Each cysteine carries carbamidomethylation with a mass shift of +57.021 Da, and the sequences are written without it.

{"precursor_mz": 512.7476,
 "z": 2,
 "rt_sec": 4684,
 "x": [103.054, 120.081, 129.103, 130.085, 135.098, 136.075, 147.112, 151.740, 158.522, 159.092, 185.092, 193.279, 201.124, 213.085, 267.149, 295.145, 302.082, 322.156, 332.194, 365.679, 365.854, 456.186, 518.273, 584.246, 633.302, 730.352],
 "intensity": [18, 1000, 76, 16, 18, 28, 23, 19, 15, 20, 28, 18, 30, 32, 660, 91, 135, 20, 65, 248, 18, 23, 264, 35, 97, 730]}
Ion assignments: y1 +K at 147.11, y3 +GQ at 332.19, y4 +W at 518.27, y5 +D at 633.30, y6 +P at 730.35, y6^2+ at 365.68, b2 +FF at 295.15, y1-H2O at 129.10, y1-NH3 at 130.09, a2 at 267.15, int(PD-CO) at 185.09, int(PD) at 213.09, int(PDWG) at 456.19, int(PDWGQ) at 584.25, immonium F at 120.08, immonium W at 159.09
Sequence: FFPDWGQK (firm, 99%)
Intensity explained: 91%
Bond coverage: 5 of 7
Measured neutral mass: 1023.481 Da
Order not fixed by the main ion series: G6-Q7

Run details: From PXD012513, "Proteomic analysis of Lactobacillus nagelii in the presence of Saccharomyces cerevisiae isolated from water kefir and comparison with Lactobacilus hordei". The sample: organism: Liquorilactobacillus hordei; strain: TMW 1.1822; material: whole culture cells; treatment: none (single culture); time: 10 hour; medium: water kefir medium. Peptides were generated by digestion with trypsin. Mass spectrometer: Q Exactive HF. Fragmentation method: HCD.